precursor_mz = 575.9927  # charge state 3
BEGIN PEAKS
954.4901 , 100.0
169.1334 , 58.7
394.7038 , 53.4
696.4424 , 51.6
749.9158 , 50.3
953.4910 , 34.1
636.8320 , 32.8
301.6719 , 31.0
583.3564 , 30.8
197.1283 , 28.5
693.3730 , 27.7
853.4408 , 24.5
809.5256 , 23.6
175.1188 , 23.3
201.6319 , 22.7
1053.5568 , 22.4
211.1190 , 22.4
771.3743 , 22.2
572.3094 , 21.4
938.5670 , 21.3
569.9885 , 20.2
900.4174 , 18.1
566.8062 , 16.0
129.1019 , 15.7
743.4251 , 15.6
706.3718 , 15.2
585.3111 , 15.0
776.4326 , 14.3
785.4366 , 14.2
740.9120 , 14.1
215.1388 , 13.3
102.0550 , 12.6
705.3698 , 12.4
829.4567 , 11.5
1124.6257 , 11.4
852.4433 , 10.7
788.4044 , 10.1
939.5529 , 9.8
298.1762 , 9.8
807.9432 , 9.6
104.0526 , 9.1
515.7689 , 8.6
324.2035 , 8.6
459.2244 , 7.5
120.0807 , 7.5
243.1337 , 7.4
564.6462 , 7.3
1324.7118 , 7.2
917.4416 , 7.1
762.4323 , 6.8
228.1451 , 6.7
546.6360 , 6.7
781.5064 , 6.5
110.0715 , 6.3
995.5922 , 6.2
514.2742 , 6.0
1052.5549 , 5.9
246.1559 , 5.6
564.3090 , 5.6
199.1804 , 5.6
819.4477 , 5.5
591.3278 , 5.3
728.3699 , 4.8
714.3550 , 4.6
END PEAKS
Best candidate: ARLIELIEGEAERAR - high, 99%
Mods: none
Precursor error: +1.7 ppm
Bond coverage: 12 of 14
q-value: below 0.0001
Observed mass: 1724.956 Da
Order not fixed by the main ion series: A1-R2, A11-E12
Fragment matches:
ion	m/z
imm E	102.0550
y1	175.1188
y3^2	201.6319
b2-17	211.1190
internal IE-28	215.1388
b2	228.1451
internal IE	243.1337
y2	246.1559
y5^2	301.6719
b3-17	324.2035
y7^2	394.7038
y8^2	459.2244
y4-17	514.2742
y9^2	515.7689
p-18^3	569.9885
y10^2	572.3094
b5	583.3564
y5-17	585.3111
y11^2	636.8320
y12^2	693.3730
b6	696.4424
y6-17	714.3550
b13^2	740.9120
y13^2	749.9158
y7-17	771.3743
b14^2	776.4326
y7	788.4044
b7	809.5256
y14-17^2	819.4477
y8-17	900.4174
y8	917.4416
b8	938.5670
b9	995.5922
b10	1124.6257
b12	1324.7118

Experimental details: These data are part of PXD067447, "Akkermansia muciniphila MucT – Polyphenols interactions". The biological material was derived from Akkermansia muciniphila ATCC BAA-835. Recorded for this sample: strain: MucT (ATCC BAA-835); material: cells; medium: basal medium; treatment: vehicle control; time: 12 h. Proteins were cut into peptides with trypsin. Note that the data were acquired on Orbitrap Exploris 480 with HCD fragmentation.